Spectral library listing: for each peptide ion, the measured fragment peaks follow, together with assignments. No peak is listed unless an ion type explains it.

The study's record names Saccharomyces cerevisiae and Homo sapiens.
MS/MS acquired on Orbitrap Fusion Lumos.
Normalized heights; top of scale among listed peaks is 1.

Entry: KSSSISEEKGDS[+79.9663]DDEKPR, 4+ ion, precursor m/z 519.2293
{175.0719, 0.11} (int. SS)
{175.1195, 0.07} (y1)
{217.0827, 0.07} (int. SE)
{256.1540, 0.55} (y4-H2O(2+))
{265.1593, 0.32} (y4(2+))
{272.1727, 0.62} (y2)
{322.6732, 0.19} (y5(2+))
{390.1999, 0.08} (b4)
{400.2682, 0.22} (y3)
{485.2735, 0.07} (b5-H2O)
{494.7375, 1.00} (precursor-H3PO4(4+))
{494.9880, 0.90} (precursor-H3PO4(4+) 13C)
{500.7220, 0.41} (y9-H3PO4(2+))
{503.2840, 0.13} (b5)
{514.9756, 0.11} (precursor-NH3(4+))
{515.2261, 0.08} (precursor-NH3(4+) 13C)
{529.3114, 0.18} (y4)
{564.7702, 0.25} (y10-H3PO4(2+))
{629.2914, 0.19} (y11-H3PO4(2+))
{644.3385, 0.10} (y5)
{666.8015, 0.12} (b13-H3PO4(2+))
{693.8121, 0.13} (y12-H3PO4(2+))
{719.3591, 0.14} (b7)
{724.3151, 0.29} (b14-H3PO4(2+))
{737.3285, 0.96} (y13-H3PO4(2+))
{786.3164, 0.19} (y13(2+))
{793.8705, 0.22} (y14-H3PO4(2+))
{828.3840, 0.08} (y7-H3PO4)
{837.3863, 0.33} (y15-H3PO4(2+))
{848.4015, 0.12} (b8)
{1000.4356, 0.27} (y9-H3PO4)
ID confidence: 99%

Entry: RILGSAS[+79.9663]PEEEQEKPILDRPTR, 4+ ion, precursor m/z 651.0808
{175.1193, 0.05} (y1)
{265.1647, 0.04} (y4(2+))
{382.7251, 0.05} (b8-H3PO4(2+))
{383.2774, 0.04} (b3)
{447.2471, 0.12} (b9-H3PO4(2+))
{451.5936, 0.04} (y11(3+))
{484.2885, 0.08} (y8(2+))
{494.6068, 0.05} (y12(3+))
{511.7689, 0.06} (b10-H3PO4(2+))
{527.3300, 0.04} (b5)
{529.3210, 0.05} (y4)
{537.6241, 0.05} (y13(3+))
{537.9594, 0.07} (y13(3+) 13C)
{548.3365, 0.07} (y9(2+))
{598.3700, 0.07} (b6)
{612.8589, 0.11} (y10(2+))
{612.9894, 0.15} (y15(3+))
{626.5887, 0.66} (precursor-H3PO4(4+))
{626.8398, 1.00} (precursor-H3PO4(4+) 13C)
{627.0902, 0.84} (precursor-H3PO4(4+) 13C2)
{667.3901, 0.22} (b7-H3PO4)
{668.3808, 0.09} (y11-NH3(2+))
{676.8866, 0.16} (y11(2+))
{732.3975, 0.03} (y12-H2O(2+))
{732.8991, 0.05} (y12-NH3(2+))
{741.4089, 0.17} (y12(2+))
{796.9229, 0.05} (y13-H2O(2+))
{797.4219, 0.07} (y13-NH3(2+))
{805.9299, 0.16} (y13(2+))
{806.4306, 0.18} (y13(2+) 13C)
{861.4480, 0.04} (y14-H2O(2+))
{870.4521, 0.05} (y14(2+))
{893.4842, 0.08} (b9-H3PO4)
{950.5450, 0.03} (y8-NH3)
{1022.5308, 0.06} (b10-H3PO4)
{1151.5764, 0.03} (b11-H3PO4)
ID confidence: 99%

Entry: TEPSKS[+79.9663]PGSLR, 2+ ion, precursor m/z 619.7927
{112.0873, 0.05} (immonium R-NH3)
{167.0817, 0.08} (int. PS-H2O)
{175.1193, 0.11} (y1)
{185.0922, 0.08} (int. PS)
{199.1082, 0.04} (int. EP-CO)
{203.1030, 0.28} (a2)
{216.1347, 0.06} (int. SK)
{227.1030, 0.08} (int. EP)
{231.0981, 0.21} (b2)
{288.2025, 0.03} (y2)
{313.1879, 0.18} (int. PSK)
{455.7603, 0.42} (y9-H3PO4(2+))
{495.7436, 0.11} (y9-H2O(2+))
{504.7487, 1.00} (y9(2+))
{529.3107, 0.38} (y5)
{560.2674, 0.04} (y10-H2O(2+))
{570.8060, 0.26} (precursor-H3PO4(2+))
{598.3328, 0.22} (y6-H3PO4)
{611.2811, 0.05} (precursor-NH3(2+))
{612.3010, 0.04} (b6-H3PO4)
{696.3094, 0.08} (y6)
{726.4287, 0.05} (y7-H3PO4)
{813.4577, 0.05} (y8-H3PO4)
{824.4000, 0.04} (y7)
{910.5131, 0.35} (y9-H3PO4)
{911.4286, 0.05} (y8)
{1008.4895, 0.21} (y9)
ID confidence: 99%